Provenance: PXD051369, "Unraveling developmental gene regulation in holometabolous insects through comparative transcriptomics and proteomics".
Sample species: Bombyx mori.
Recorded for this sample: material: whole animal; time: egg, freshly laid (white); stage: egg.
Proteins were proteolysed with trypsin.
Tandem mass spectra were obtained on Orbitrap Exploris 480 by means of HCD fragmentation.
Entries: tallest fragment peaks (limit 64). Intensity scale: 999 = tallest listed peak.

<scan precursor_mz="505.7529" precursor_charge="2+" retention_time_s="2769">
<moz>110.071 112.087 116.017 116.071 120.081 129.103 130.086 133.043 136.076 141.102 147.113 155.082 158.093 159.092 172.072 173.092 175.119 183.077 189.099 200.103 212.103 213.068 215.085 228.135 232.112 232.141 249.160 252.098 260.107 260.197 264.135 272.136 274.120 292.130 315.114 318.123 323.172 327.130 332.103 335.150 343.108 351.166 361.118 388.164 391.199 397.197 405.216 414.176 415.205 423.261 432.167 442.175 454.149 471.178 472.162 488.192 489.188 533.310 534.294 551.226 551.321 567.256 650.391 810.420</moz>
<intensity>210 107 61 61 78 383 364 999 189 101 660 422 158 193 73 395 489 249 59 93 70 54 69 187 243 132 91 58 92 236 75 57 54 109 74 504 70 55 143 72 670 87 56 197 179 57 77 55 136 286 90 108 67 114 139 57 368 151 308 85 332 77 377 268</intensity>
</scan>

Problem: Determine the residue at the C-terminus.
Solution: It is lysine (K).

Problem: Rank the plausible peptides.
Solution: EAC(+57.02)VQYIK
Reliability: very high
Next best: none found

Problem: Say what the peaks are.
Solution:
mz,ion
129.103,y1-H2O
130.086,y1-NH3
133.043,imm. C(cam)
136.076,imm. Y
147.113,y1
173.092,a2
183.077,b2-H2O
260.197,y2
343.108,b3-H2O
361.118,b3
388.164,int C(+57.02)VQ
391.199,int VQY
397.197,y6-NH3(2+)
405.216,int QYI
423.261,y3
442.175,b4-H2O
533.310,y4-H2O
534.294,y4-NH3
551.226,int C(+57.02)VQY
551.321,y4
650.391,y5
810.420,y6

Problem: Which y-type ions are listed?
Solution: y1, y2, y3, y4, y5 and y6.

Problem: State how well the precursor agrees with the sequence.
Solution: The expected m/z is 505.7524, making the error +1.0 ppm.

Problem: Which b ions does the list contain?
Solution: b3.

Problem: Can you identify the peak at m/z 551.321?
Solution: The peak at m/z 551.321 belongs to y4, i.e. the last 4 residues (QYIK), charge 1+.